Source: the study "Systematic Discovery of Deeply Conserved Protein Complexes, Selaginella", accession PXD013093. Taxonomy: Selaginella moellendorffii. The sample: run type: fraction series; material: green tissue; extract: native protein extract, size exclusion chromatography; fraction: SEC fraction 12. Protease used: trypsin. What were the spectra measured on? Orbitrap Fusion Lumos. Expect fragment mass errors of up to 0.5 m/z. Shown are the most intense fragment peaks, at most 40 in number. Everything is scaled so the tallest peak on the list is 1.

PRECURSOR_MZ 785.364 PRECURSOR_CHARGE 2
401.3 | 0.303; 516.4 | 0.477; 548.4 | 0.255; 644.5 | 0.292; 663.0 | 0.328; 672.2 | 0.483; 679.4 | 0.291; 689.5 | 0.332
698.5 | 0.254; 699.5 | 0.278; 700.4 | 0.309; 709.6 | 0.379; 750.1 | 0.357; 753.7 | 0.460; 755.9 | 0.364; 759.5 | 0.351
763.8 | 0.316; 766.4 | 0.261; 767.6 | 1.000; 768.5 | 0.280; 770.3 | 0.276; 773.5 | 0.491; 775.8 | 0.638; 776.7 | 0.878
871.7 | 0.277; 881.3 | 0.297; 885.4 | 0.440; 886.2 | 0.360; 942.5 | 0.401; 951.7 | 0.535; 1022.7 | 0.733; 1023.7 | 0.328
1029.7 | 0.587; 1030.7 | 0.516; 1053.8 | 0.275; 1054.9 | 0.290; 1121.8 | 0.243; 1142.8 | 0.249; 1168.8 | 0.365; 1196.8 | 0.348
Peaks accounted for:
689.5 y7+
951.7 y9+
1022.7 y10+
1121.8 y11+
548.4 b5+
881.3 b8+
776.7 p-H2O++
1023.7 y10+ iso1
Interpretation: TDTMVADFGESAIGR
Certainty: 0.90
Calculated monoisotopic mass: 1568.7141 Da
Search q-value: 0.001
Observed mass: 1568.713 Da
Stretches of unproven order: T1-M4, D7-F8, G9-R15